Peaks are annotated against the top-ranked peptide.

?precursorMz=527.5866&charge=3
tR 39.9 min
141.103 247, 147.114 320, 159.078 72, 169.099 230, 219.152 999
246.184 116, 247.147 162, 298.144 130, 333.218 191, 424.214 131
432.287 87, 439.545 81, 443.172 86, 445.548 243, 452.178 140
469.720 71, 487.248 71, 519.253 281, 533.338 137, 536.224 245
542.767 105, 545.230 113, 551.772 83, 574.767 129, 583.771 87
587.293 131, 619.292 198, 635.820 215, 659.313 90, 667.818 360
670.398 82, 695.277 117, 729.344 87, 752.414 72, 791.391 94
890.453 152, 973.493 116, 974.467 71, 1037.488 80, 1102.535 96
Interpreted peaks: 147.114 (y1) | 246.184 (y2) | 333.218 (y3) | 432.287 (y4) | 533.338 (y5) | 670.398 (y6) | 890.453 (y8) | 1037.488 (y9) | 519.253 (y9++) | 583.771 (y10++) | 619.292 (y11++) | 667.818 (y12++) | 445.548 (y12+++) | 247.147 (b2) | 973.493 (y9-CH4SO) | 487.248 (y9-CH4SO++) | 1102.535 (y10-CH4SO) | 551.772 (y10-CH4SO++) | 574.767 (y10-H2O++) | 587.293 (y11-CH4SO++) | 635.820 (y12-CH4SO++) | 219.152 (a2) | 141.103 (int(PA-CO)) | 169.099 (int(PA)) | 298.144 (int(PAE))
Best match: FVPAEM[Oxidation]GM[Dioxidation]HTVSVK
Estimated probability: 85%
Also possible: nothing close
Calculated monoisotopic mass: 1579.7375 Da; Cleavages seen: 11 of 13; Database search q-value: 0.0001

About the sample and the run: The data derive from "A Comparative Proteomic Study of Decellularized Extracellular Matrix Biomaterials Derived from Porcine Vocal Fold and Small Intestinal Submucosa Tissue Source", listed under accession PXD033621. The biological source of the sample is Sus scrofa. The sample: material: small intestinal submucosa; treatment: decellularized (commercial). Proteins were digested with trypsin. Mass spectrometer: Orbitrap Fusion.